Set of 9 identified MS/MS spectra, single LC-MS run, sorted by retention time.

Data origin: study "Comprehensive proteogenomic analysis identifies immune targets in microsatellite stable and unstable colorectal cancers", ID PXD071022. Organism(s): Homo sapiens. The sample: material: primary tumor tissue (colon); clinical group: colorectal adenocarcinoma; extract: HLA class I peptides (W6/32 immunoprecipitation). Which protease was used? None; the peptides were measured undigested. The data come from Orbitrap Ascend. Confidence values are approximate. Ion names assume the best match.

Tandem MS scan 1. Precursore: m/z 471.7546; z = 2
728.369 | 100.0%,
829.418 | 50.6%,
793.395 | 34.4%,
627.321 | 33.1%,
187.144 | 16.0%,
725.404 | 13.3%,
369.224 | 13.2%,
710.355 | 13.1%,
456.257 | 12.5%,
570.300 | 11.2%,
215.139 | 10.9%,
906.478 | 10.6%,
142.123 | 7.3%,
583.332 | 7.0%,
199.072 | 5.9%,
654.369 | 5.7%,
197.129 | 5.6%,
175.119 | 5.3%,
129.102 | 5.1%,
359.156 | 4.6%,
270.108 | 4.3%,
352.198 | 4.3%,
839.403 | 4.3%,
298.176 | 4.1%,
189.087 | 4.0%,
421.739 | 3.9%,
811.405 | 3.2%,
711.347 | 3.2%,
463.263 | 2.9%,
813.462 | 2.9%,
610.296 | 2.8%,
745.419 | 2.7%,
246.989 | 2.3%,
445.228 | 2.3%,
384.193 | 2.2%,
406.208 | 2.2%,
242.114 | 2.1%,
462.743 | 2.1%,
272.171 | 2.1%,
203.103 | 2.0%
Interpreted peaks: y1+ = 175.119; y2+ = 272.171; y3+ = 369.224; y4+ = 456.257; y5+ = 570.300; y6+ = 627.321; y7+ = 728.369; y8+ = 829.418; b2+ = 215.139; y3-NH3+ = 352.198; y6-NH3+ = 610.296; y7-H2O+ = 710.355; y7-NH3+ = 711.347; y8-H2O+ = 811.405; y8-H2O++ = 406.208; b2-H2O+ = 197.129; b3-H2O+ = 298.176; a2+ = 187.144; internal TT = 203.103
Ranked matches:
1. ITTGNSPPR (prob. 0.99)
Monoisotopic mass: 941.4930 Da; Intensity explained: 69%; Cleavages seen: 8 of 8; Neutral mass: 941.495 Da

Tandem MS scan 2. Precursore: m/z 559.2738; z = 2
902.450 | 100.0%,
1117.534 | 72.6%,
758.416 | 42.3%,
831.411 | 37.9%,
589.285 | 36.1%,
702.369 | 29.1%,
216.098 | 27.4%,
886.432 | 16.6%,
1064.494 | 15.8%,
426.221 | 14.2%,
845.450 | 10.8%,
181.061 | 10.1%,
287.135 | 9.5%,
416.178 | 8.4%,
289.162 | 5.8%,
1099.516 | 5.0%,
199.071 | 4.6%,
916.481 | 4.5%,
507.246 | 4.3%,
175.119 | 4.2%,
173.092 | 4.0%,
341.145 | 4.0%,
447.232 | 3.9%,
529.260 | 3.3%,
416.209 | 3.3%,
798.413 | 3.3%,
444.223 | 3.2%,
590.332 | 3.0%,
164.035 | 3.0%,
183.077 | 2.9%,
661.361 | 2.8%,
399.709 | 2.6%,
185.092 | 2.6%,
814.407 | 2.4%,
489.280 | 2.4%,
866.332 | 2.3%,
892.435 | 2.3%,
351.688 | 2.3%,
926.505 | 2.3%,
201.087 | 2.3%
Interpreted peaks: y1+ = 175.119; y2+ = 289.162; y3+ = 426.221; y4+ = 589.285; y5+ = 702.369; y5++ = 351.688; y6+ = 831.411; y6++ = 416.209; y7+ = 902.450; b2+ = 216.098; b3+ = 287.135; b4+ = 416.178; b5+ = 529.260; y8-NH3++ = 507.246; b2-NH3+ = 199.071; precursor+ = 1117.534
Ranked matches:
1. SQAEIYHNR (prob. 0.99)
Monoisotopic mass: 1116.5312 Da; Intensity explained: 70%; Cleavages seen: 7 of 8; Neutral mass: 1116.533 Da
Apparently also in the isolation window: EAASPATVQSR (2+), giving b2+ = 201.087; y4+ = 489.280; y6+ = 661.361; y7+ = 758.416; y8+ = 845.450; y9+ = 916.481

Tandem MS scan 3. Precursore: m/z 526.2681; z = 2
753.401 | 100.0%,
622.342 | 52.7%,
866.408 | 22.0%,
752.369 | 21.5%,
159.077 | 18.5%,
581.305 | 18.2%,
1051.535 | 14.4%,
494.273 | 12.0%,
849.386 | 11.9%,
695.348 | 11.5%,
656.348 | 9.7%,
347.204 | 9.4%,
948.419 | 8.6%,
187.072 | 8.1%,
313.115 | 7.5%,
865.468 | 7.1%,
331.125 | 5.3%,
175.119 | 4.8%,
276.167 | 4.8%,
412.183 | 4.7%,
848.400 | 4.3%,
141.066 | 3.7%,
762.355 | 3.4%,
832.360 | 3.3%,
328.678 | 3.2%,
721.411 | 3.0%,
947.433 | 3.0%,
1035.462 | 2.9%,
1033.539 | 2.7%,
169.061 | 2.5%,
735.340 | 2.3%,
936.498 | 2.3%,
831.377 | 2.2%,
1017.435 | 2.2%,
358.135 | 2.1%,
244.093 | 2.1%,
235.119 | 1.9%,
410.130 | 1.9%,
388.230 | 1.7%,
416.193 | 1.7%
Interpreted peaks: y1+ = 175.119; y3+ = 388.230; y5+ = 622.342; y6+ = 721.411; y8+ = 865.468; y9+ = 936.498; b2+ = 187.072; b3+ = 244.093; b4+ = 331.125; b2-H2O+ = 169.061; b4-H2O+ = 313.115; b5-H2O+ = 412.183; a2+ = 159.077; precursor+ = 1051.535
Ranked matches:
1. DAGSVPHVNR (prob. 0.99)
Monoisotopic mass: 1050.5207 Da; Intensity explained: 33%; Cleavages seen: 7 of 9; Neutral mass: 1050.522 Da
Apparently also in the isolation window: DANGNSFATR (2+), giving y2+ = 276.167; y3+ = 347.204; b4+ = 358.135; y4+ = 494.273; y5+ = 581.305; y6+ = 695.348; y7+ = 752.369; y8+ = 866.408

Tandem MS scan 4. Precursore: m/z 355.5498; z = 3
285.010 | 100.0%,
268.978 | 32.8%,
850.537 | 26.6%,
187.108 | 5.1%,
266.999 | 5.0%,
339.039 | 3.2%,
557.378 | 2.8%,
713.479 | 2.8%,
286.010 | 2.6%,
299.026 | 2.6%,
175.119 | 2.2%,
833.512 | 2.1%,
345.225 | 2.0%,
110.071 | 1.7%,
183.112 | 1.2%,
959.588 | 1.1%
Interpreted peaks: y1+ = 175.119; y3+ = 345.225; y5+ = 557.378; y6+ = 713.479; y7+ = 850.537; y7-NH3+ = 833.512; a2+ = 187.108; Imm-H = 110.071
Ranked matches:
1. DVHRVLVAR (prob. 0.99)
Monoisotopic mass: 1063.6251 Da; Intensity explained: 23%; Cleavages seen: 5 of 8; Neutral mass: 1063.628 Da

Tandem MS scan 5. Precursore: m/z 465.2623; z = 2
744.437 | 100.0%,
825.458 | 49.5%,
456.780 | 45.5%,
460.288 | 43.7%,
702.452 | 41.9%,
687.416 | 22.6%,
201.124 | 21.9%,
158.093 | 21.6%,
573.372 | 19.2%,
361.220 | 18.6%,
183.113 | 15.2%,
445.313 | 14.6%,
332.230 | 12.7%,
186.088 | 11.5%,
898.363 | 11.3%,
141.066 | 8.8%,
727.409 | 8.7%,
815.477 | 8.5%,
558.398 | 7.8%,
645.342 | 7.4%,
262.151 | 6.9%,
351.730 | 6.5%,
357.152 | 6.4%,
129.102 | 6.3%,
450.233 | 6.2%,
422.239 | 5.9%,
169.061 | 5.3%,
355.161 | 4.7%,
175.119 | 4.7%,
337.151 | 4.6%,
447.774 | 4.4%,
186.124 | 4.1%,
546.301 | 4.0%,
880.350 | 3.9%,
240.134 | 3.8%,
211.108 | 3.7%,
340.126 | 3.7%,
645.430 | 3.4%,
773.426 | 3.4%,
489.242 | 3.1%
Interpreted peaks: y1+ = 175.119; y2+ = 262.151; y3+ = 361.220; y4+ = 460.288; y5+ = 573.372; y6+ = 687.416; y7+ = 744.437; y8+ = 815.477; b2+ = 186.088; b4+ = 357.152; y7-NH3+ = 727.409; b2-NH3+ = 169.061; b4-NH3+ = 340.126; a2+ = 158.093
Ranked matches:
1. NAGNIVVSR (prob. 0.99)
Monoisotopic mass: 928.5090 Da; Intensity explained: 48%; Cleavages seen: 8 of 8; Neutral mass: 928.510 Da
Apparently also in the isolation window: EVGSIIGKK (2+), giving y3+ = 332.230; y4+ = 445.313; y5+ = 558.398; y6+ = 645.430; y7+ = 702.452

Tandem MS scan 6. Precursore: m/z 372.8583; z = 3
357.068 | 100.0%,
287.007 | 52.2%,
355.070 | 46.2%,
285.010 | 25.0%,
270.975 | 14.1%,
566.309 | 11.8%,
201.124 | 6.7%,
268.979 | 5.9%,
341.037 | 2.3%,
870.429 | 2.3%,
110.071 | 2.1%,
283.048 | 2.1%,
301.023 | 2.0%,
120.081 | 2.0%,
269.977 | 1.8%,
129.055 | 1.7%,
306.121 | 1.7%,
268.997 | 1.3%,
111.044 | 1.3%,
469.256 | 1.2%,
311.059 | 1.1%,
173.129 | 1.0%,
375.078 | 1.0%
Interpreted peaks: y3+ = 469.256; y4+ = 566.309; a2+ = 201.124; Imm-H = 110.071; Imm-F = 120.081
Ranked matches:
1. DIQGHPFFR (prob. 0.90)
Monoisotopic mass: 1115.5512 Da; Intensity explained: 8%; Cleavages seen: 2 of 8; Neutral mass: 1115.553 Da

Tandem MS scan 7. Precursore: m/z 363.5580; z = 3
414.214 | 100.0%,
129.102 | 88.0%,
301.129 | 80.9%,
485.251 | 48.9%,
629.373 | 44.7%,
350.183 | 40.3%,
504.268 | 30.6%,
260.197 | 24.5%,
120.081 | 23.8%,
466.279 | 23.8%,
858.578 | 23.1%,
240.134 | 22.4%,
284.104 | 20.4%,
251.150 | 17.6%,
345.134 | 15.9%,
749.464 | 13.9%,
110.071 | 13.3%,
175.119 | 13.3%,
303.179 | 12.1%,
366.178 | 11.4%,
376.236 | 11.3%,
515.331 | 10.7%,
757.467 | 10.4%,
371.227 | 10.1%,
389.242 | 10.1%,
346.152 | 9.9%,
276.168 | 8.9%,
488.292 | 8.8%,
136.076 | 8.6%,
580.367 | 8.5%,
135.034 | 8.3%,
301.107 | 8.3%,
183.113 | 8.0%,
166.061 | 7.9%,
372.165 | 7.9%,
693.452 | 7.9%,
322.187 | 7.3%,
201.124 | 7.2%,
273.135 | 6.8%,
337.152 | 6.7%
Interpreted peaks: y1+ = 175.119; y2+ = 303.179; y4+ = 515.331; y5+ = 629.373; y6+ = 757.467; y8++ = 488.292; Imm-F = 120.081
Ranked matches:
1. IAFKNLVQR (prob. 0.90)
Monoisotopic mass: 1087.6502 Da; Intensity explained: 15%; Cleavages seen: 6 of 8; Neutral mass: 1087.652 Da
Apparently also in the isolation window: YHIAVDEKL (3+), giving y2+ = 260.197; b2+ = 301.129; y3+ = 389.242; b3+ = 414.214; b4+ = 485.251; y4+ = 504.268

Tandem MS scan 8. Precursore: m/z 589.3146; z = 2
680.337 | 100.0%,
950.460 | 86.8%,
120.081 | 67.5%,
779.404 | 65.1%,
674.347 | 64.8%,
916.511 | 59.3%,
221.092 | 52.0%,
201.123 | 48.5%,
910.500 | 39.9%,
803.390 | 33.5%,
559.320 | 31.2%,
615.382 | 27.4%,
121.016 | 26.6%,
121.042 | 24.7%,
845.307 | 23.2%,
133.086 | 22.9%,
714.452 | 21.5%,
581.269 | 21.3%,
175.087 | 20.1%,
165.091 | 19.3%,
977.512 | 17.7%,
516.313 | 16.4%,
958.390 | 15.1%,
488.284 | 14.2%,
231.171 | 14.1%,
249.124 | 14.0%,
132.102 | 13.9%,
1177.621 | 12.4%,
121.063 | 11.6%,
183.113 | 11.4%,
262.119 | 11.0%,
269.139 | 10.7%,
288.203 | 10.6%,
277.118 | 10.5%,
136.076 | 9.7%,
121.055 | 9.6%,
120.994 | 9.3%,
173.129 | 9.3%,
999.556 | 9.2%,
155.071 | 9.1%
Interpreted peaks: y4+ = 516.313; y5+ = 615.382; y6+ = 714.452; y8+ = 916.511; b2+ = 262.119; precursor+ = 1177.621; Imm-F = 120.081
Ranked matches:
1. FNSDVVIVER (prob. 0.90)
Monoisotopic mass: 1176.6139 Da; Intensity explained: 20%; Cleavages seen: 4 of 9; Neutral mass: 1176.615 Da

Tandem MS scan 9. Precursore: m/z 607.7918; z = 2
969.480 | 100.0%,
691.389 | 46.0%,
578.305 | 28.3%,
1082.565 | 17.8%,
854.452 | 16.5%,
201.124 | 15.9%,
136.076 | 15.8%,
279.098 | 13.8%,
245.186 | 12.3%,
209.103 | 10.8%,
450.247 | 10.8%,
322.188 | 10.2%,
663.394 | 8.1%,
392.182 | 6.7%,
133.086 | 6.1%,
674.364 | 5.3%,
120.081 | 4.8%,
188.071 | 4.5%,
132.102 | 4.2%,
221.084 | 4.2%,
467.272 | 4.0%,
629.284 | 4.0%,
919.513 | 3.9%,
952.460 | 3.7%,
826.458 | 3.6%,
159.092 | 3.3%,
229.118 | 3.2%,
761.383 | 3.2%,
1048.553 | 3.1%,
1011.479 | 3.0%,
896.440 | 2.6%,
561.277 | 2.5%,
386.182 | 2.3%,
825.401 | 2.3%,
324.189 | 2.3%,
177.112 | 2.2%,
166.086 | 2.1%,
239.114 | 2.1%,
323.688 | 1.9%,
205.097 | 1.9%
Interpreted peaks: y1+ = 205.097; b2+ = 239.114; b3+ = 386.182; b5+ = 629.284; b7+ = 825.401; b8+ = 896.440; Imm-F = 120.081; Imm-W = 159.092
Ranked matches:
1. THFWGPVANW (prob. 0.90)
Monoisotopic mass: 1213.5669 Da; Intensity explained: 6%; Cleavages seen: 6 of 9; Neutral mass: 1213.569 Da
Apparently also in the isolation window: AHIQQLYDLL (2+), giving y1+ = 132.102; b2+ = 209.103; y2+ = 245.186; b3+ = 322.188; b4+ = 450.247; b5+ = 578.305; b6+ = 691.389; b7+ = 854.452; b8+ = 969.480; b9+ = 1082.565